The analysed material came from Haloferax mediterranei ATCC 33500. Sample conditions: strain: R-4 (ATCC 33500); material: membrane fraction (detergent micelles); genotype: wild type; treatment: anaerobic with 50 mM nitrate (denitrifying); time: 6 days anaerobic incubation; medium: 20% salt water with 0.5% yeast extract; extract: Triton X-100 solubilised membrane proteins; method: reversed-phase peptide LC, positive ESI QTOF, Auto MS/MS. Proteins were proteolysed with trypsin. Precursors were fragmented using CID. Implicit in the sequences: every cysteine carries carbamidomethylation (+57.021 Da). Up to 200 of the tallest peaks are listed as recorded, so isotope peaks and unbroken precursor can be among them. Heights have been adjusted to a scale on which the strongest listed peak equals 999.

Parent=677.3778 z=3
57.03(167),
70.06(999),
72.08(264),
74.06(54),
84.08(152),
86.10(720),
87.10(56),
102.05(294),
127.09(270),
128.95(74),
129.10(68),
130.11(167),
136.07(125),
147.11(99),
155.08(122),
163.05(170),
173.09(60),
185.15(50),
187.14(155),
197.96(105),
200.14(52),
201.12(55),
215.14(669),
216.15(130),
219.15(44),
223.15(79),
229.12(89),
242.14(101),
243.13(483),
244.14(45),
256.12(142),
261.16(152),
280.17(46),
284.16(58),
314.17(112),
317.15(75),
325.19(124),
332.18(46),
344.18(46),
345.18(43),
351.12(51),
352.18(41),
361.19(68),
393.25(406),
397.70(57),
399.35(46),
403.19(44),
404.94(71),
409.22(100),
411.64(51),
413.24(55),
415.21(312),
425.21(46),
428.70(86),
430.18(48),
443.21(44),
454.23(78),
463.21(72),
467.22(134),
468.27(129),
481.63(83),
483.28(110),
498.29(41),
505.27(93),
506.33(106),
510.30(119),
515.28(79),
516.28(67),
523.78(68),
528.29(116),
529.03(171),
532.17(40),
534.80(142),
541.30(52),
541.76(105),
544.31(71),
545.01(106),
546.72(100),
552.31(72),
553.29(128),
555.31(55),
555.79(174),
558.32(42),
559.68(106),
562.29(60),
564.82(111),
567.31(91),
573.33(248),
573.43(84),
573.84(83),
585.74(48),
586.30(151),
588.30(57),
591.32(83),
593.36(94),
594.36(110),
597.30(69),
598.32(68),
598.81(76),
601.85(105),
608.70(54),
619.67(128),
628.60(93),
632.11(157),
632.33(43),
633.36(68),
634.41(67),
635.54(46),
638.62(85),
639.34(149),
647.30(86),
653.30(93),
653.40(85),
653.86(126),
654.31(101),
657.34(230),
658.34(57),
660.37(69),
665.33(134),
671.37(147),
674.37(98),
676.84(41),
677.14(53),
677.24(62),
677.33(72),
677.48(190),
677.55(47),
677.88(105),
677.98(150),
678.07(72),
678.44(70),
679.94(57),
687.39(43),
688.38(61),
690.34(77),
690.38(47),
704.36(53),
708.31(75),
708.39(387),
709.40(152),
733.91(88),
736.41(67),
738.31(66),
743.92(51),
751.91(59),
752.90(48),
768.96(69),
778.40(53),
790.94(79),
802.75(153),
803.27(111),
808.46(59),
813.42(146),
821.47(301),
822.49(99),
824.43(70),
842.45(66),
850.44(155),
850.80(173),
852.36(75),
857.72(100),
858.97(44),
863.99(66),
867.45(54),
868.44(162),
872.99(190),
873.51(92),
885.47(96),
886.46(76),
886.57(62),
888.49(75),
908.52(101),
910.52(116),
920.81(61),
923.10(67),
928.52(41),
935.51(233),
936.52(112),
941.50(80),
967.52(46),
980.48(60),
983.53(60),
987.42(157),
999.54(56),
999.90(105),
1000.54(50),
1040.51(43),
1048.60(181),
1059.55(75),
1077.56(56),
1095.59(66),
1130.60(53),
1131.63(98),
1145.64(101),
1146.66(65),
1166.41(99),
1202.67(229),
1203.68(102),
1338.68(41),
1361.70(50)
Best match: LEATLEK(carb)GPLNIDSIFVK (90%)
Molecular formula: C92H152N22O29; Error: +1.0 ppm; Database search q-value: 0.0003; Source protein: Large ribosomal subunit protein uL1 (rpl1P, I3R885); Residues: 184-201; Taxon: Haloferax mediterranei; Order not shown by the fragments: L1-E2, F16-V17
Ion assignments:
y1: 147.11
y3: 393.25
y4: 506.33
y5: 593.36
y6: 708.39
y7: 821.47
y8: 935.51
y8 2+: 468.27
y9: 1048.60
y10: 1145.64
y10 2+: 573.33
y11: 1202.67
y11 2+: 601.85
y12 2+: 687.39
y13 2+: 751.91
y14 2+: 808.46
y15 2+: 858.97
b2: 243.13
b3: 314.17
b4: 415.21
b5: 528.29
b6: 657.34
b8: 885.47
b10: 1095.59
y1-H2O: 129.10
y6-H2O: 690.38
y10-NH3 2+: 564.82
b5-H2O: 510.30
b6-H2O: 639.34
b8-H2O: 867.45
b8-NH3: 868.44
a2: 215.14
prec-H2O 3+: 671.37
int GP-CO: 127.09
int GP: 155.08
int AT: 173.09
int SI: 201.12
int IF: 261.16
int PLN: 325.19
int TLE: 344.18
int DSIF: 463.21
int TLEK(carb): 515.28
int PLNID: 553.29
imm. P: 70.06
imm. V: 72.08
imm. K-NH3: 84.08
imm. L/I: 86.10
imm. E: 102.05
imm. L/I isotope: 87.10
b2 isotope: 244.14
y10 2+ isotope: 573.84
b6 isotope: 658.34
y6 isotope: 709.40
y11 isotope: 1203.68